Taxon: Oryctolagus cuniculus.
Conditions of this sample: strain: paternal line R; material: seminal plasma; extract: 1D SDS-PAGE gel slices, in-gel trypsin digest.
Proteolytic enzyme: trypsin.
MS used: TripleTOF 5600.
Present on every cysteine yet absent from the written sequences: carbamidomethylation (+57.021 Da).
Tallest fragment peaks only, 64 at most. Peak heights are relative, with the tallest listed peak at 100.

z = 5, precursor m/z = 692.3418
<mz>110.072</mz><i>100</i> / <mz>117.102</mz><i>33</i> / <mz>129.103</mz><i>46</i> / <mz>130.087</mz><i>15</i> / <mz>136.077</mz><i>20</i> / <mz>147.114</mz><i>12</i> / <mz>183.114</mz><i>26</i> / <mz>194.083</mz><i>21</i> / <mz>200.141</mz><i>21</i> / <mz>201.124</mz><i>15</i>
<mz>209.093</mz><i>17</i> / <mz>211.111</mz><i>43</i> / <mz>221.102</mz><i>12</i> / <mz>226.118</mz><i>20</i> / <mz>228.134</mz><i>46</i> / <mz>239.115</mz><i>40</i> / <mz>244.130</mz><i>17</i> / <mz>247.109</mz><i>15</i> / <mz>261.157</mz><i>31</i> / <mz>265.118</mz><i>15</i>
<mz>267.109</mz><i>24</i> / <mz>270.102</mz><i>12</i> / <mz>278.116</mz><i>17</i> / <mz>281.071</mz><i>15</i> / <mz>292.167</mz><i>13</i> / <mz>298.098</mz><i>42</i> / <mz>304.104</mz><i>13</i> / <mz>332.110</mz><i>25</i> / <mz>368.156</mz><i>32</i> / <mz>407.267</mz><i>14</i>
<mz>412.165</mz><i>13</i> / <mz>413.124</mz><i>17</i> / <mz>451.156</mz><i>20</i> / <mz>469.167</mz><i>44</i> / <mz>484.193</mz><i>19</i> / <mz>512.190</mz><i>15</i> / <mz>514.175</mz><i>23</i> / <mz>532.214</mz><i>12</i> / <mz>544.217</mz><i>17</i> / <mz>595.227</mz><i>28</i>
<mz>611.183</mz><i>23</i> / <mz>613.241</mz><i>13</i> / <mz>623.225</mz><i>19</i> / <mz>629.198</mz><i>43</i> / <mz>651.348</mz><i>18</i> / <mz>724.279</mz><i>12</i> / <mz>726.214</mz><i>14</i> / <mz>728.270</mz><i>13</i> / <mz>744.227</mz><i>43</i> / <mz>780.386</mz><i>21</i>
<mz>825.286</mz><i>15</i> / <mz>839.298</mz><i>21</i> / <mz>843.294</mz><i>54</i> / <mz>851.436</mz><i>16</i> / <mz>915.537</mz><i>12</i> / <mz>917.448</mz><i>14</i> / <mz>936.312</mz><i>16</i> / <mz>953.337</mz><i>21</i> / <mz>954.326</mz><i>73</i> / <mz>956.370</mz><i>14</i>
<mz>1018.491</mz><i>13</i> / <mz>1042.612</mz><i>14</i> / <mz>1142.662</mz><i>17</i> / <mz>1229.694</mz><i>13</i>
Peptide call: VQVDCHTDDISGASTYKRPPIVTHEYNLNK
Match probability: 60%
Runners-up: other 40%
Precursor neutral mass: 3456.673 Da
Assignments:
<mz>110.072</mz><i>100</i> = immonium H / <mz>117.102</mz><i>33</i> = unknown / <mz>129.103</mz><i>46</i> = y1-H2O / <mz>130.087</mz><i>15</i> = y1-NH3 / <mz>136.077</mz><i>20</i> = immonium Y / <mz>147.114</mz><i>12</i> = y1 / <mz>183.114</mz><i>26</i> = unknown / <mz>194.083</mz><i>21</i> = unknown / <mz>200.141</mz><i>21</i> = a2 / <mz>201.124</mz><i>15</i> = unknown
<mz>209.093</mz><i>17</i> = unknown / <mz>211.111</mz><i>43</i> = b2-NH3 / <mz>221.102</mz><i>12</i> = unknown / <mz>226.118</mz><i>20</i> = unknown / <mz>228.134</mz><i>46</i> = b2 / <mz>239.115</mz><i>40</i> = unknown / <mz>244.130</mz><i>17</i> = y2-NH3 / <mz>247.109</mz><i>15</i> = unknown / <mz>261.157</mz><i>31</i> = y2 / <mz>265.118</mz><i>15</i> = unknown
<mz>267.109</mz><i>24</i> = unknown / <mz>270.102</mz><i>12</i> = unknown / <mz>278.116</mz><i>17</i> = unknown / <mz>281.071</mz><i>15</i> = unknown / <mz>292.167</mz><i>13</i> = unknown / <mz>298.098</mz><i>42</i> = unknown / <mz>304.104</mz><i>13</i> = unknown / <mz>332.110</mz><i>25</i> = int TDD / <mz>368.156</mz><i>32</i> = int THE / <mz>407.267</mz><i>14</i> = int PPIV
<mz>412.165</mz><i>13</i> = unknown / <mz>413.124</mz><i>17</i> = int DCH / <mz>451.156</mz><i>20</i> = unknown / <mz>469.167</mz><i>44</i> = int HTDD / <mz>484.193</mz><i>19</i> = unknown / <mz>512.190</mz><i>15</i> = int VDCH / <mz>514.175</mz><i>23</i> = int DCHT / <mz>532.214</mz><i>12</i> = unknown / <mz>544.217</mz><i>17</i> = int HEYN / <mz>595.227</mz><i>28</i> = unknown
<mz>611.183</mz><i>23</i> = unknown / <mz>613.241</mz><i>13</i> = unknown / <mz>623.225</mz><i>19</i> = unknown / <mz>629.198</mz><i>43</i> = unknown / <mz>651.348</mz><i>18</i> = y5 / <mz>724.279</mz><i>12</i> = unknown / <mz>726.214</mz><i>14</i> = unknown / <mz>728.270</mz><i>13</i> = unknown / <mz>744.227</mz><i>43</i> = unknown / <mz>780.386</mz><i>21</i> = y6
<mz>825.286</mz><i>15</i> = unknown / <mz>839.298</mz><i>21</i> = unknown / <mz>843.294</mz><i>54</i> = unknown / <mz>851.436</mz><i>16</i> = unknown / <mz>915.537</mz><i>12</i> = unknown / <mz>917.448</mz><i>14</i> = y7 / <mz>936.312</mz><i>16</i> = unknown / <mz>953.337</mz><i>21</i> = unknown / <mz>954.326</mz><i>73</i> = unknown / <mz>956.370</mz><i>14</i> = unknown
<mz>1018.491</mz><i>13</i> = y8 / <mz>1042.612</mz><i>14</i> = unknown / <mz>1142.662</mz><i>17</i> = unknown / <mz>1229.694</mz><i>13</i> = unknown